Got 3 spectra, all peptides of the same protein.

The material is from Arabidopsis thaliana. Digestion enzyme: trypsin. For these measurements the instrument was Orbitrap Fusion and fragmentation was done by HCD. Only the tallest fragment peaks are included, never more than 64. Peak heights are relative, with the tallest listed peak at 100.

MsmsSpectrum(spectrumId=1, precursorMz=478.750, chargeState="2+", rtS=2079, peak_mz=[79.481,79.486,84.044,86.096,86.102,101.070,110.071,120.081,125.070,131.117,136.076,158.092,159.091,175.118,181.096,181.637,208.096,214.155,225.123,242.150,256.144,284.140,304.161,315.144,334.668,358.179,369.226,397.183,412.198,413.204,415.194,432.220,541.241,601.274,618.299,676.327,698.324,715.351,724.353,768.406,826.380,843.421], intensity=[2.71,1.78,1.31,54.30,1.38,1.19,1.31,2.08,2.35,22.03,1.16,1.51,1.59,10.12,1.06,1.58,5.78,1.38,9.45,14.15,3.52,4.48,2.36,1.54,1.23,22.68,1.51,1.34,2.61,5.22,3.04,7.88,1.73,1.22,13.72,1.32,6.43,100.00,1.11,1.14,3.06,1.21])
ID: IQPWQER (firm)
Annotated peaks: {"immonium E-H2O": 84.044, "immonium L/I": 86.096, "immonium Q": 101.070, "y1-NH3": 158.092, "immonium W": 159.091, "y1": 175.118, "a2": 214.155, "b2-NH3": 225.123, "b2": 242.150, "internal PW-CO": 256.144, "internal PW": 284.140, "y2": 304.161, "internal WQ": 315.144, "y5++": 358.179, "internal QPW": 412.198, "y6-H2O++": 413.204, "y3-NH3": 415.194, "y3": 432.220, "internal PWQE": 541.241, "y4-NH3": 601.274, "y4": 618.299, "y5-NH3": 698.324, "y5": 715.351, "y6-NH3": 826.380}

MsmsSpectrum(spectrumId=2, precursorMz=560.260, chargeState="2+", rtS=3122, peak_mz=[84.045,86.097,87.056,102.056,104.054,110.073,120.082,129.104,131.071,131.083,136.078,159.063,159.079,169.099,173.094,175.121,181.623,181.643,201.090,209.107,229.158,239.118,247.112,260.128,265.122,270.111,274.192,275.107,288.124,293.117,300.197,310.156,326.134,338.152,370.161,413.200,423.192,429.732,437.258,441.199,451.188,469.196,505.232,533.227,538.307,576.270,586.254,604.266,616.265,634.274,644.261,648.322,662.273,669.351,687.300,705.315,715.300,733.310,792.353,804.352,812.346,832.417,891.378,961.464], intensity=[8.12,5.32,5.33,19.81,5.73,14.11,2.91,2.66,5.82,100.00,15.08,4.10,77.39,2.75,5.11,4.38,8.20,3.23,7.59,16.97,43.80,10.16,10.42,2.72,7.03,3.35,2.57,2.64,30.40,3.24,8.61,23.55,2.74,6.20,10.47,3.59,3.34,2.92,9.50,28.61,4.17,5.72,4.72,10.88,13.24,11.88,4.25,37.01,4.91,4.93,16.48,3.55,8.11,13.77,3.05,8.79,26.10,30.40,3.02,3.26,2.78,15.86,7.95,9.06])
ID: SAEYMTHAPL (firm)
Annotated peaks: {"immonium E-H2O": 84.045, "immonium L/I": 86.097, "immonium E": 102.056, "immonium M": 104.054, "immonium H": 110.073, "a2": 131.083, "immonium Y": 136.078, "b2": 159.079, "internal AP": 169.099, "internal AE-CO": 173.094, "internal AE": 201.090, "internal HA": 209.107, "y2": 229.158, "internal TH": 239.118, "a3": 260.128, "internal EY-CO": 265.122, "b3-H2O": 270.111, "internal EY-H2O": 275.107, "b3": 288.124, "internal EY": 293.117, "y3": 300.197, "internal THA": 310.156, "internal MTH": 370.161, "a4": 423.192, "y4": 437.258, "internal MTHA": 441.199, "b4": 451.188, "internal YMTH": 533.227, "y5": 538.307, "y6": 669.351, "y7": 832.417, "b8": 891.378, "y8": 961.464}

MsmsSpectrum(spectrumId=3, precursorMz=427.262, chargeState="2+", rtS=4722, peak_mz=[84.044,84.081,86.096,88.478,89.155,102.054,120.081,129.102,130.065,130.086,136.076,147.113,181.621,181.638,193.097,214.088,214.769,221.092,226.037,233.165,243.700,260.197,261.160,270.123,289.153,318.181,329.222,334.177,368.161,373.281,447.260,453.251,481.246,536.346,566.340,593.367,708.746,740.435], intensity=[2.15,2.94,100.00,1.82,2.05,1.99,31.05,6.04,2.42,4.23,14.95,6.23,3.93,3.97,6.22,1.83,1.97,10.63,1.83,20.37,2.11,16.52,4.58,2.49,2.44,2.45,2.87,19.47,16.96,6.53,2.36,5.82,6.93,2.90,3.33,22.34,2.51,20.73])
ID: IFGYLLK (firm)
Annotated peaks: {"immonium K-NH3": 84.081, "immonium L/I": 86.096, "immonium F": 120.081, "y1-H2O": 129.102, "y1-NH3": 130.086, "immonium Y": 136.076, "y1": 147.113, "internal GY-CO": 193.097, "internal GY": 221.092, "a2": 233.165, "y2": 260.197, "b2": 261.160, "b3": 318.181, "internal GYL": 334.177, "internal FGY": 368.161, "y3": 373.281, "internal GYLL": 447.260, "a4": 453.251, "b4": 481.246, "y4": 536.346, "y5": 593.367, "y6": 740.435}

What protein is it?
Photosystem II CP43 reaction center protein (psbC, P56778).

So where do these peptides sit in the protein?
IFGYLLK (209-215), IQPWQER (384-390), SAEYMTHAPL (392-401).

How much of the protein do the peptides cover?
In residues: 24 of 473, or 5%.